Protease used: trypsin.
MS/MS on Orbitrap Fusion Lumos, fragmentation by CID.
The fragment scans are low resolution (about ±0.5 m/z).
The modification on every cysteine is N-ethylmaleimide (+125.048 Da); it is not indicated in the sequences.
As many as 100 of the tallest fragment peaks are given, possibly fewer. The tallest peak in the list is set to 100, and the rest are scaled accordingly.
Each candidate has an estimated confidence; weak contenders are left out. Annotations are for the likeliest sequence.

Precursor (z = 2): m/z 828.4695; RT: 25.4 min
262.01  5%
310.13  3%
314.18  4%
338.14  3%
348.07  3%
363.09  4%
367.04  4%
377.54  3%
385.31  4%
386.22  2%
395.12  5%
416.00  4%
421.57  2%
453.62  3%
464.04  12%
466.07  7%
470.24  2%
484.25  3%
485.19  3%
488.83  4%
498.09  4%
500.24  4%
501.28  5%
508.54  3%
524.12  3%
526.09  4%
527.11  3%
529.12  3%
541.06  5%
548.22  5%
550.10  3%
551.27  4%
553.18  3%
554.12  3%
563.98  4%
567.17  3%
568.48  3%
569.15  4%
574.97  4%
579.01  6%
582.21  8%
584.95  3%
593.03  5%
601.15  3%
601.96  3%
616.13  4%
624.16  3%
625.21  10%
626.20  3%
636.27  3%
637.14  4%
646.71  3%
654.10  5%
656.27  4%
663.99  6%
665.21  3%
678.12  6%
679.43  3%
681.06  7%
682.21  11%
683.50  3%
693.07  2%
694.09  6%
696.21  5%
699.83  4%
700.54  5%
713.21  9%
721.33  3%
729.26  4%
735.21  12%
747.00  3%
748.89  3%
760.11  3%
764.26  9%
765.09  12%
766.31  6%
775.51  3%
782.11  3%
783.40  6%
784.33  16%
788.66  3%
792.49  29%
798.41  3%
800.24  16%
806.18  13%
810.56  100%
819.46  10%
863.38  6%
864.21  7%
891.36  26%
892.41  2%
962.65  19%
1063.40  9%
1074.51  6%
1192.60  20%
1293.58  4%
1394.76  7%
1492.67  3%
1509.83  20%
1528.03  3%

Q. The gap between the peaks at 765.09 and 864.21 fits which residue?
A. Gap of 99.12 observed, consistent with residue mass 99.07 for valine (V).

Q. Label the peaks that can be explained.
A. b7 = 792.49 | b8 = 891.36 | b11 = 1192.60 | b14 = 1509.83 | b9 = 962.65 | y4 = 464.04 | y7 = 765.09 | prec-18^2 = 819.46 | b10 = 1063.40 | b5 = 582.21 | b13 = 1394.76 | y8 = 864.21 | y10 = 1074.51 | y6 = 694.09 | y5 = 593.03 | y2 = 262.01 | y3 = 363.09 | b12 = 1293.58 | b14-17 = 1492.67 | b8 isotope = 892.41

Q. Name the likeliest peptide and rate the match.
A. VVVRQPLVATETTDK [0.99]

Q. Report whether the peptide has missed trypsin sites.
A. The number of missed sites is 1: after R4.

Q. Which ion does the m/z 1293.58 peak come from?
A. For m/z 1293.58, the assignment is b12: the first 12 residues (VVVRQPLVATET), charge 1+.